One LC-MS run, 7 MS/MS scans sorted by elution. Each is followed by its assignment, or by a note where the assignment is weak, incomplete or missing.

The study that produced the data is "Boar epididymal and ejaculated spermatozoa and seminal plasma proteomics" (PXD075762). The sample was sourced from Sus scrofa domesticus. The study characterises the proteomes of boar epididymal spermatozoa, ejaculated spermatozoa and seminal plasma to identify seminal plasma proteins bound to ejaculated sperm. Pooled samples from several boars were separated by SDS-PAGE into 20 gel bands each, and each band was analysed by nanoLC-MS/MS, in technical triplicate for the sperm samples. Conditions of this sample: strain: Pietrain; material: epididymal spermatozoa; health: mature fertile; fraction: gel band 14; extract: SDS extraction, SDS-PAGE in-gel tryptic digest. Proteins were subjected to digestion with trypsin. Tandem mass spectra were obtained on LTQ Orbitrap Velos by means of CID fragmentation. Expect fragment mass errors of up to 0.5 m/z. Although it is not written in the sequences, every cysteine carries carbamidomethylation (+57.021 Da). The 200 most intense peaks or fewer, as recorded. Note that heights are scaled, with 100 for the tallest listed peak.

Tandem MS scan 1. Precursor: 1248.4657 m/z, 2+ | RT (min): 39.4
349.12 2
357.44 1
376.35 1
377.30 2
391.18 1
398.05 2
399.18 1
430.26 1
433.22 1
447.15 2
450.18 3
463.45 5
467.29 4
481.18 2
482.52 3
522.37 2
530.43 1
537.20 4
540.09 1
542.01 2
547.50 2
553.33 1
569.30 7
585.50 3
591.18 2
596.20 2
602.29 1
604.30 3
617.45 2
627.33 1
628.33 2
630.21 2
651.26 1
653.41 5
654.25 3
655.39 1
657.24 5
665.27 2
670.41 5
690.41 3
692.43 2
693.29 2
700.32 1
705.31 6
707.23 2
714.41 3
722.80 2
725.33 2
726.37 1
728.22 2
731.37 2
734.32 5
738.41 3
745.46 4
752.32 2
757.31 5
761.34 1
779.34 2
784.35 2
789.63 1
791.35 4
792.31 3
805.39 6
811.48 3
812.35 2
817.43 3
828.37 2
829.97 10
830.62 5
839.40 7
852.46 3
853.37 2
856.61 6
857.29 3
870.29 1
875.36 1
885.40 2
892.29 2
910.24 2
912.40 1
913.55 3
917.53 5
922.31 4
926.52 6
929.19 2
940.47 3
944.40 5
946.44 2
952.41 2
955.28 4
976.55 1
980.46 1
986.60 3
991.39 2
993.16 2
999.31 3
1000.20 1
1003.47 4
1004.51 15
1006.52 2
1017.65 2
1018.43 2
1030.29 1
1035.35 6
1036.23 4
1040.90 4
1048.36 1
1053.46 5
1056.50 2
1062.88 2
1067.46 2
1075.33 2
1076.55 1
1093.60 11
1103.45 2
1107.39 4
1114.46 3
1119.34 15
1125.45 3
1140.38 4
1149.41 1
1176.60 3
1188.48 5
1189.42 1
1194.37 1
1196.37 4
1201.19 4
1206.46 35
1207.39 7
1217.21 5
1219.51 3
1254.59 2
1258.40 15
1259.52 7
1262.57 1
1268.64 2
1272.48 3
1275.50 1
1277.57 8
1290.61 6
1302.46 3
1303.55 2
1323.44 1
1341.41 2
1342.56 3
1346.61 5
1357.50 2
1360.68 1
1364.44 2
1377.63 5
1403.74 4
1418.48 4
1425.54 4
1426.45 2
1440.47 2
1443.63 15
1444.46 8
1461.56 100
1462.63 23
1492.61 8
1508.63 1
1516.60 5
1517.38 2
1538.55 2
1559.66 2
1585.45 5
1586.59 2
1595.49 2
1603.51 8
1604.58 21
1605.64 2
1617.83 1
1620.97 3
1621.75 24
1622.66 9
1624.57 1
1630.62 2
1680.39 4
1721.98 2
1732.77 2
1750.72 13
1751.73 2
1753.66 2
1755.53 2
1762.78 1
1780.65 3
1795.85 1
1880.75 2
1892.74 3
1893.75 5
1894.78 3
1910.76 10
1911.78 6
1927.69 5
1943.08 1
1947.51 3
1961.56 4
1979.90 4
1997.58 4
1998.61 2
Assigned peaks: 1461.56 = y14, 1206.46 = y11, 1621.75 = y15, 1462.63 = y14 M+1, 1604.58 = y15-NH3, 1004.51 = y9, 1119.34 = y10, 1443.63 = y14-H2O, 1750.72 = y16, 1093.60 = y20++, 1910.76 = y17, 1622.66 = y15 M+1, 1277.57 = y12, 1603.51 = y15-H2O, 1444.46 = y14-H2O M+1, 1492.61 = b13, 1207.39 = y11 M+1, 569.30 = y5, 1290.61 = b11, 1911.78 = y17 M+1, 1035.35 = b8, 1346.61 = y13-H2O, 1377.63 = b12, 670.41 = y6, 1927.69 = b17, 917.53 = y8, 1188.48 = y11-H2O, 653.41 = y6-NH3, 1893.75 = y17-NH3, 1036.23 = b8 M+1, 1114.46 = b9-H2O, 1892.74 = y17-H2O, 1272.48 = b11-H2O, 857.29 = b7-H2O, 1219.51 = b10, 1894.78 = y17-NH3 M+1, 481.18 = b4-H2O, 1605.64 = y15-NH3 M+1, 1751.73 = y16 M+1, 1189.42 = y11-H2O M+1
Top hit: YFSTSCECPSASDSSCTSYN(+0.98)GK (95%)
Modified residues: deamidation on N20; Backbone bonds with an ion: 12 of 21

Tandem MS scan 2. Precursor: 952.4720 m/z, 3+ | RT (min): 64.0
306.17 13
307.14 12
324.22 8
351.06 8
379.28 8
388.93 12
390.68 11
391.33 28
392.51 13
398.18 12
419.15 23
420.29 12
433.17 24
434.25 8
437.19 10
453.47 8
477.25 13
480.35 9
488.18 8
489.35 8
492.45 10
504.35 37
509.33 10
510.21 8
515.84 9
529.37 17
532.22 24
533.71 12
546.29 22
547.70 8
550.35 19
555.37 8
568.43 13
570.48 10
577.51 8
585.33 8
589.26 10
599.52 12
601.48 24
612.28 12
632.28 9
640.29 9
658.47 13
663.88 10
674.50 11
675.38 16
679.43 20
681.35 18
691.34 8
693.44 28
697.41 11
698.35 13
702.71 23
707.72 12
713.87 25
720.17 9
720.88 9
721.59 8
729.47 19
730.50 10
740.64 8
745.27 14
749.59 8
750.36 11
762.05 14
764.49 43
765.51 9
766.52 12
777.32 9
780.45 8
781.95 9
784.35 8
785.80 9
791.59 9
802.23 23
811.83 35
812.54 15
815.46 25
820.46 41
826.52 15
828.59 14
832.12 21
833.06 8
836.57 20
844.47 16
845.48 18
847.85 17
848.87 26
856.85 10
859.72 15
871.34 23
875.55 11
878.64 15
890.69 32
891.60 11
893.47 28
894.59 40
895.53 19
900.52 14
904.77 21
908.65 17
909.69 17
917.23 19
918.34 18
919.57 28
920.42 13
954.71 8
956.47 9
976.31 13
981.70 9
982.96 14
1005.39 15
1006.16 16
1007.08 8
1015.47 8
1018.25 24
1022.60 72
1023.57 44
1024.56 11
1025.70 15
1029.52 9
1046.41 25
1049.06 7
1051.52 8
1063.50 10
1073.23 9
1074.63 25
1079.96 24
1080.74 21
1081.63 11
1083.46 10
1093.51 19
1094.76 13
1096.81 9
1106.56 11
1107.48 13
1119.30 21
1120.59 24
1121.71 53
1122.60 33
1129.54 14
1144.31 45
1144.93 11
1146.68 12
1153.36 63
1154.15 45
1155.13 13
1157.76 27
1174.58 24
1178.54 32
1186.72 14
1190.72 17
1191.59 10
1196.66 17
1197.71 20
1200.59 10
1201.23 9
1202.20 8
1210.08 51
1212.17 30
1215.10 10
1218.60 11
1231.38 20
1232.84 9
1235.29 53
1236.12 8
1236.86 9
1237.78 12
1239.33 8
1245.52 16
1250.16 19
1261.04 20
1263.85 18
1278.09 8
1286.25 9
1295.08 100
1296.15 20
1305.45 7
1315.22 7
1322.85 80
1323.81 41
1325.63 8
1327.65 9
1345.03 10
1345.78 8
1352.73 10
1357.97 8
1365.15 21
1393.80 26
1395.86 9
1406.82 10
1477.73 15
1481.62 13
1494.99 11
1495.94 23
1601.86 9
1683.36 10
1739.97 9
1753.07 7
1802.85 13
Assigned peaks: 1295.08 = y24++, 1022.60 = y9, 1153.36 = y21++, 1121.71 = y10, 1210.08 = y22++, 1023.57 = y9 M+1, 764.49 = y7, 1122.60 = y10 M+1, 1212.17 = b22++, 893.47 = y8, 693.44 = y6, 1074.63 = b9, 546.29 = y5, 679.43 = b6-H2O, 550.35 = b5, 529.37 = y5-NH3, 844.47 = b7, 812.54 = y15++, 306.17 = b3-H2O, 875.55 = y8-H2O, 697.41 = b6, 437.19 = b4, 765.51 = y7 M+1, 488.18 = b13+++, 324.22 = b3
Top hit: EHGLIFM(+15.99)ETSAKTASN(+0.98)VEEAFINTAK (45%); EHGLIFM(+15.99)ETSAKTASNVEEAFINTAK with an M+1 precursor (40%)
The 1 Da shift has two readings: isotope or deamidation.
Protein's organism: Sus scrofa

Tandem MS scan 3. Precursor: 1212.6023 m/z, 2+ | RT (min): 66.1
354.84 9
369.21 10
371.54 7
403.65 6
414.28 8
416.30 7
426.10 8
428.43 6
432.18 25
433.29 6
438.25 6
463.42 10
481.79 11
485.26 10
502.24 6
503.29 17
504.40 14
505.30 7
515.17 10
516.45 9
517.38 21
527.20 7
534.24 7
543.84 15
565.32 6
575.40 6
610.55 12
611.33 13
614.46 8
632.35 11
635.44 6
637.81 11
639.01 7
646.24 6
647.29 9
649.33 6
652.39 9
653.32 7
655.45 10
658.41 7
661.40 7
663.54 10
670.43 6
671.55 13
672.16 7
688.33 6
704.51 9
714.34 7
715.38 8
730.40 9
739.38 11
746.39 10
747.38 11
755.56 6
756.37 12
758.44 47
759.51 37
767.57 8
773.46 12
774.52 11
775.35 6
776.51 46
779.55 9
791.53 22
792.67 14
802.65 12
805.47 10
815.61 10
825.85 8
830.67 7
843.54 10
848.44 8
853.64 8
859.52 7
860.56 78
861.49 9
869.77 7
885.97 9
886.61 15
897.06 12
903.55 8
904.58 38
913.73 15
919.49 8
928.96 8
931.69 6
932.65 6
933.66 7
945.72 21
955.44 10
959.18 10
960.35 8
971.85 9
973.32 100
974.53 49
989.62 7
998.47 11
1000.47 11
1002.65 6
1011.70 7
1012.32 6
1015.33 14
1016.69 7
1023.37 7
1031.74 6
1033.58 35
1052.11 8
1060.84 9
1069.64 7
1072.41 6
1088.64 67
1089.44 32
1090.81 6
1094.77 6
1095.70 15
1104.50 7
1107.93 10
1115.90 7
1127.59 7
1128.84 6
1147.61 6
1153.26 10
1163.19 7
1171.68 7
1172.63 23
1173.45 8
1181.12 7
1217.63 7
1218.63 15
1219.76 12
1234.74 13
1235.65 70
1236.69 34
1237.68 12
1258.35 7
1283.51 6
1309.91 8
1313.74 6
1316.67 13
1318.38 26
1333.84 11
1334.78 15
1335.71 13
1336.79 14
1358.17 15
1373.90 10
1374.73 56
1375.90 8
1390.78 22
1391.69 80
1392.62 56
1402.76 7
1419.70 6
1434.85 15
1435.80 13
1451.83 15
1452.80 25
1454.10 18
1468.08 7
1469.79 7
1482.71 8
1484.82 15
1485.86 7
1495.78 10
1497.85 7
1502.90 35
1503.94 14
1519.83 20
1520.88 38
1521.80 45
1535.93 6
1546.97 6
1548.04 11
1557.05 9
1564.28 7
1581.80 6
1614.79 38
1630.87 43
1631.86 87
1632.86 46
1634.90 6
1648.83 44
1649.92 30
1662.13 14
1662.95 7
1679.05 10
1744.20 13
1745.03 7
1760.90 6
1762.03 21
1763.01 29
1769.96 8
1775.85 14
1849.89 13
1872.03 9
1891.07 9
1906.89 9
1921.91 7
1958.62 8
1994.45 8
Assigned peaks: 1631.86 = y15-NH3, 1391.69 = y13, 860.56 = y8, 1235.65 = y11, 1088.64 = y10, 1374.73 = y13-NH3, 1392.62 = y13 M+1, 758.44 = b6-H2O, 1632.86 = y15-NH3 M+1, 776.51 = b6, 1648.83 = y15, 904.58 = b7, 1520.88 = y14, 1033.58 = b8, 1236.69 = y11 M+1, 1089.44 = y10 M+1, 1649.92 = y15 M+1, 1763.01 = y16 M+1, 432.18 = y4, 1172.63 = b10-NH3, 1762.03 = y16, 945.72 = y17++, 517.38 = b4-H2O, 503.29 = y5, 886.61 = b7-H2O, 1334.78 = y12, 1218.63 = y11-NH3, 1451.83 = b12, 1336.79 = b11, 1335.71 = y12 M+1, 1316.67 = y12-H2O, 1219.76 = y11-NH3 M+1, 632.35 = y6, 663.54 = b5, 1679.05 = b14, 746.39 = y7, 1872.03 = y17-H2O, 861.49 = y8 M+1, 1173.45 = b10-NH3 M+1, 414.28 = y4-H2O, 1375.90 = y13-NH3 M+1, 1171.68 = b10-H2O, 1016.69 = b8-NH3, 1921.91 = b16, 1217.63 = y11-H2O, 433.29 = y4 M+1, 635.44 = a5
Top hit: EIYEKIQEGVFDINNEAN(+0.98)GIK (90%)
Modified residues: deamidation on N18; Backbone bonds with an ion: 14 of 20; Protein's organism: Sus scrofa

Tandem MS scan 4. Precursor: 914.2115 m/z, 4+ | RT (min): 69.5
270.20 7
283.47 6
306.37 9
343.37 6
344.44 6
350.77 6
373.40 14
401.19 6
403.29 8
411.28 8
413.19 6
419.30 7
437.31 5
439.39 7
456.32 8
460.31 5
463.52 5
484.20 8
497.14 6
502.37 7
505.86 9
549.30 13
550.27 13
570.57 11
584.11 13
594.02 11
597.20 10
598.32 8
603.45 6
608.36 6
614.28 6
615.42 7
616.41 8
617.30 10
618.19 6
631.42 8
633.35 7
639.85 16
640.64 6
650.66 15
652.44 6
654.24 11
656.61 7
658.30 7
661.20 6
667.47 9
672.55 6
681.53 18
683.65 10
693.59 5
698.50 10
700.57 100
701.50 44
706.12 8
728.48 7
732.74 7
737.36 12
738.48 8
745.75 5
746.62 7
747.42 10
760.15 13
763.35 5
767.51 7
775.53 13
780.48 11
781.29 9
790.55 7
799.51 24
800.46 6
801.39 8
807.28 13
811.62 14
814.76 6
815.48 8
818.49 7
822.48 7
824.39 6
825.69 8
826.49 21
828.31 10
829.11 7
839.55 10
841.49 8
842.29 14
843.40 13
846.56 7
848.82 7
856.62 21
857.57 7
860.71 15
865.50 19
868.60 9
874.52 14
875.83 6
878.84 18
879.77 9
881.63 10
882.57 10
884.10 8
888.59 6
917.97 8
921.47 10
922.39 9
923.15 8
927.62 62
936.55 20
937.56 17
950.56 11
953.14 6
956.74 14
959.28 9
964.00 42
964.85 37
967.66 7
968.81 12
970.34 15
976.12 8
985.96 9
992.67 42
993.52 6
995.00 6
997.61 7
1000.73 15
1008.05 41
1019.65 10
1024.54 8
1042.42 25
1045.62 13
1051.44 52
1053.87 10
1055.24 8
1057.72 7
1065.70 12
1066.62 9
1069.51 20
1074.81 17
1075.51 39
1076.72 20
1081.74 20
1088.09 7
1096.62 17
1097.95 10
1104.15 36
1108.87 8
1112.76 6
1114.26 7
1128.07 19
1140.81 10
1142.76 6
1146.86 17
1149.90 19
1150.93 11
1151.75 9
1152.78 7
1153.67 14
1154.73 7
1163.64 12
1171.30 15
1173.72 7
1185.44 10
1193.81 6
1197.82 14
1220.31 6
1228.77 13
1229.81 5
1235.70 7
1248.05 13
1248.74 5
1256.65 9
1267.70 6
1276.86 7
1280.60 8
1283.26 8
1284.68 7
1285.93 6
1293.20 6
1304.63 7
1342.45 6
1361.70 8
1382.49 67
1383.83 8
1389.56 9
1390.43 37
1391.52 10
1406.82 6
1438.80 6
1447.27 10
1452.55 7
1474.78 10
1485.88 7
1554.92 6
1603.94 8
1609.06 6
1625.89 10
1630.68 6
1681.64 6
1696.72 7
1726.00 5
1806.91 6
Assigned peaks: 700.57 = y6, 1382.49 = y24++, 1051.44 = y27+++, 701.50 = y6 M+1, 992.67 = y17++, 964.00 = y16++, 1104.15 = y29+++, 1042.42 = y18++, 799.51 = y7, 826.49 = y14++ or b17-H2O++, 936.55 = y8, 1065.70 = y9, 1625.89 = b31++, 1066.62 = y9 M+1, 484.20 = b7-H2O, 403.29 = y3, 502.37 = b7, 413.19 = b6-H2O, 800.46 = y7 M+1, 603.45 = y5, 1406.82 = y12
Top hit: AGGSASAM(+15.99)LQPLLDNQVGFKNMQNVEHVPLSLDR with an M+1 precursor (65%); AGGSASAMLQPLLDNQVGFKNM(+15.99)QNVEHVPLSLDR with an M+1 precursor (20%); AGGSASAMLQP(+15.99)LLDNQVGFKNMQNVEHVPLSLDR with an M+1 precursor (10%)
Positional isomers that this scan does not fully resolve.

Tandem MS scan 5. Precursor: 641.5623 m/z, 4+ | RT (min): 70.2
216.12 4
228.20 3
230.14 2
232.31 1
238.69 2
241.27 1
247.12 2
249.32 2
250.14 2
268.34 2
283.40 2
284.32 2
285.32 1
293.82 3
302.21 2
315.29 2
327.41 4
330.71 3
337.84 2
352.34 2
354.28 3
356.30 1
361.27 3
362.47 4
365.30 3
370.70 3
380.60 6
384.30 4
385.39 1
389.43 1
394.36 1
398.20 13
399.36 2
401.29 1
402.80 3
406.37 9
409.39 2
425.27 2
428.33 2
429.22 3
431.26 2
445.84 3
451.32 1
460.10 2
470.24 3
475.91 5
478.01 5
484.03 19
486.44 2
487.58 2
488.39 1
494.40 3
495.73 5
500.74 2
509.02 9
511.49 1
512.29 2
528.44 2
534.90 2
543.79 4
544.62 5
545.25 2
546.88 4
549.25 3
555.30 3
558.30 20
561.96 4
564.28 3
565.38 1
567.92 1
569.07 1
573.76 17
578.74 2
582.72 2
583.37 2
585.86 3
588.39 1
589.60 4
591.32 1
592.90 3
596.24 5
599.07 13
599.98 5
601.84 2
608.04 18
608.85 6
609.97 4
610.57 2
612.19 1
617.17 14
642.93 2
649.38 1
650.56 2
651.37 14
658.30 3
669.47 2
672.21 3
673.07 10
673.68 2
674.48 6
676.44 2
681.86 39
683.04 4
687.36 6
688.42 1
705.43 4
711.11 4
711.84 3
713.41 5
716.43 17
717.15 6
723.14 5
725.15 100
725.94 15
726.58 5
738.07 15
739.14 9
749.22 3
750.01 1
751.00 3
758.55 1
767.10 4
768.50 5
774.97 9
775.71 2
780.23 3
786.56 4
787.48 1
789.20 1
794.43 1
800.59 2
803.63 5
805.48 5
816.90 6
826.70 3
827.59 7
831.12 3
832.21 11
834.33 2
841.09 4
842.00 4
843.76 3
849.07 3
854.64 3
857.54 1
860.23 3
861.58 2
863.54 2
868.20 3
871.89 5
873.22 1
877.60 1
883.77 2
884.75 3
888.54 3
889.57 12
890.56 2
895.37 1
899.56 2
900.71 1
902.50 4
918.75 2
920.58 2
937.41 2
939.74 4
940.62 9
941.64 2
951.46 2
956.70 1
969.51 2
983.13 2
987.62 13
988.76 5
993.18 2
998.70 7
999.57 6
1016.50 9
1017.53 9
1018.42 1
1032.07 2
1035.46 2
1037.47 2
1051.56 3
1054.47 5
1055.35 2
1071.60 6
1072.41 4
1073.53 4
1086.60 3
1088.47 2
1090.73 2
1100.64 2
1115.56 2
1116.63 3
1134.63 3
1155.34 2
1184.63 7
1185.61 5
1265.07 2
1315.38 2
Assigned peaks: 725.15 = y12++, 558.30 = b11++, 484.03 = y12+++, 608.04 = y10++, 651.37 = y11++, 987.62 = y8, 889.57 = y15++, 832.21 = y14++, 1016.50 = b10, 509.02 = b10++, 827.59 = y7, 687.36 = b7, 988.76 = y8 M+1, 726.58 = y6, 786.56 = b8, 361.27 = y3, 1086.60 = y9, 228.20 = b2, 1115.56 = b11, 688.42 = b7 M+1, 787.48 = b8 M+1
Top hit: KVN(+0.98)AEGSVDDVFSQVCTHLDTLK (85%); none of these (15%)
Modified residues: deamidation on N3; Backbone bonds with an ion: 13 of 22

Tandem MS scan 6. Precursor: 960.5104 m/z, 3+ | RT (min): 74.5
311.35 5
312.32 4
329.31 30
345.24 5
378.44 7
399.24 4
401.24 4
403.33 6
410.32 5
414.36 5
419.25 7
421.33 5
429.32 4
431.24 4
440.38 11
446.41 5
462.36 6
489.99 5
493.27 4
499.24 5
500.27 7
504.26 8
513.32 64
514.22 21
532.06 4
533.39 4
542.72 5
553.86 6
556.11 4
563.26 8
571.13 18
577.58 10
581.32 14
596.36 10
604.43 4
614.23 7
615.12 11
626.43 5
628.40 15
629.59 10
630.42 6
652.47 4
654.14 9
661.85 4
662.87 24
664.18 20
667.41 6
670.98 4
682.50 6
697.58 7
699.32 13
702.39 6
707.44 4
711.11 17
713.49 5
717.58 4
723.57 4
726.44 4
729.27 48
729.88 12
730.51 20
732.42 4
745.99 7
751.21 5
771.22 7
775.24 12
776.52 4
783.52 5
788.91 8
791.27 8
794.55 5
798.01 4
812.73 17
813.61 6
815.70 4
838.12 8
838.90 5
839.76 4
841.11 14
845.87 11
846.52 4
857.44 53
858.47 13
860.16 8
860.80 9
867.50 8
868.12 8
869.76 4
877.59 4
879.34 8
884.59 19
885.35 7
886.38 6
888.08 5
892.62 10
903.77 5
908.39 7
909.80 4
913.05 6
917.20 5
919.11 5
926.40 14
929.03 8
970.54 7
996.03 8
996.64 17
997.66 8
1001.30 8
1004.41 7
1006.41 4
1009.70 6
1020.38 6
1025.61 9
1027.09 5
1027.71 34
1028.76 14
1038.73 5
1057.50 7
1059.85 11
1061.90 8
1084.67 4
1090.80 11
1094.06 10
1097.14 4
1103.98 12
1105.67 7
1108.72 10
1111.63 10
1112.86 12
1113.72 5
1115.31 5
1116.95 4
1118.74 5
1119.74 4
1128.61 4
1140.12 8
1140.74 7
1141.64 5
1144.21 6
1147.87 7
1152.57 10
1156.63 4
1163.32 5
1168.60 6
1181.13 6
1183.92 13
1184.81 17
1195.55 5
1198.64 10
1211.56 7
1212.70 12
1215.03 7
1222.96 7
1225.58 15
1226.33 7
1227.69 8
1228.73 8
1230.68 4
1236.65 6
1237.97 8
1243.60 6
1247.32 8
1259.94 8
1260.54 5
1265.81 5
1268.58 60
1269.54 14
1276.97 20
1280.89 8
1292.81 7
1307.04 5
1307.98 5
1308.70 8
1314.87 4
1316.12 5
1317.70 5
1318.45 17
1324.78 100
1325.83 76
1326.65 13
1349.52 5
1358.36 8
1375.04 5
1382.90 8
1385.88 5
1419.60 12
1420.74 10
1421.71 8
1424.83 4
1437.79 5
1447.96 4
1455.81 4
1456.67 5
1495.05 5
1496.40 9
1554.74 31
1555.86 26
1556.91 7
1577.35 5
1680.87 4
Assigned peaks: 1324.78 = y13, 1325.83 = y13 M+1, 513.32 = y5, 1268.58 = y24++, 857.44 = y8, 729.27 = y7, 1027.71 = y10, 1554.74 = b14, 329.31 = y3, 1555.86 = b14 M+1, 662.87 = y13++, 514.22 = y5 M+1, 884.59 = y17++, 571.13 = y11++, 628.40 = y6, 1028.76 = y10 M+1, 926.40 = b17++, 841.11 = y16++, 858.47 = y8 M+1, 1183.92 = b22++, 1198.64 = b11, 1111.63 = b10, 1227.69 = y12, 970.54 = y9, 1140.74 = y11, 1141.64 = y11 M+1, 431.24 = b4, 1455.81 = b13, 1680.87 = y16
Top hit: MLVSSEDVLHSWAVPSLGLKTDAIPGR with an M+1 precursor (99%)
Modified residues: none; Backbone bonds with an ion: 15 of 26

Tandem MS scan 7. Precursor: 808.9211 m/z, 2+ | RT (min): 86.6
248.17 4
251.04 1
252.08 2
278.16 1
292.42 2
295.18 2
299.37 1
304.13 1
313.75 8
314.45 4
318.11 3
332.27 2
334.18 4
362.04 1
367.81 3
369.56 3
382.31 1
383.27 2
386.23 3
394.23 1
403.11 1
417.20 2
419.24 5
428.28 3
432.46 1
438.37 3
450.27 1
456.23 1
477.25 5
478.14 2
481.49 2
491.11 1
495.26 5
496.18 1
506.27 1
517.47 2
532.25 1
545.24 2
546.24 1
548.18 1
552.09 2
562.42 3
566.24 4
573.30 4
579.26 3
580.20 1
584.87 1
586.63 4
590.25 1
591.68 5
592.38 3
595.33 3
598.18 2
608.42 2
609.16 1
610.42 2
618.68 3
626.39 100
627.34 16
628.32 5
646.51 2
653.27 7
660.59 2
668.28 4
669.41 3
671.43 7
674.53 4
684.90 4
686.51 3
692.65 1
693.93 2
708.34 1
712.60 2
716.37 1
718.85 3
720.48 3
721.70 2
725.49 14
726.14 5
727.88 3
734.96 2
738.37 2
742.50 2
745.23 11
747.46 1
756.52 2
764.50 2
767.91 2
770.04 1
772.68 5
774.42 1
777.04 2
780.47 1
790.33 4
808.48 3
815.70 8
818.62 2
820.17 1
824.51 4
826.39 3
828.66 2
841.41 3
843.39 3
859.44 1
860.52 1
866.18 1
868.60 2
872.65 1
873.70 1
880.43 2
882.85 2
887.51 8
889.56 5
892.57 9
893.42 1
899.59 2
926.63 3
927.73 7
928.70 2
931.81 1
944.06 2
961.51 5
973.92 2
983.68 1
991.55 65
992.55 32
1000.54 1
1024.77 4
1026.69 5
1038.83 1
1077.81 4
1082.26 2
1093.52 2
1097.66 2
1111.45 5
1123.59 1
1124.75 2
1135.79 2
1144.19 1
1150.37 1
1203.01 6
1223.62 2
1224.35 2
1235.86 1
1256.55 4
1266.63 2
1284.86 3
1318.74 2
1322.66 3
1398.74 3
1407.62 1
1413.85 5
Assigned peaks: 626.39 = y5, 991.55 = b9, 992.55 = b9 M+1, 627.34 = y5 M+1, 725.49 = y6, 892.57 = b8, 419.24 = a4, 674.53 = b6, 1322.66 = b12, 1398.74 = y12, 332.27 = b3, 646.51 = a6, 608.42 = y5-H2O, 893.42 = b8 M+1
Top hit: M(+15.99)ALDKVAFVPFSYL (99%)
Modified residues: oxidation on M1; Backbone bonds with an ion: 6 of 13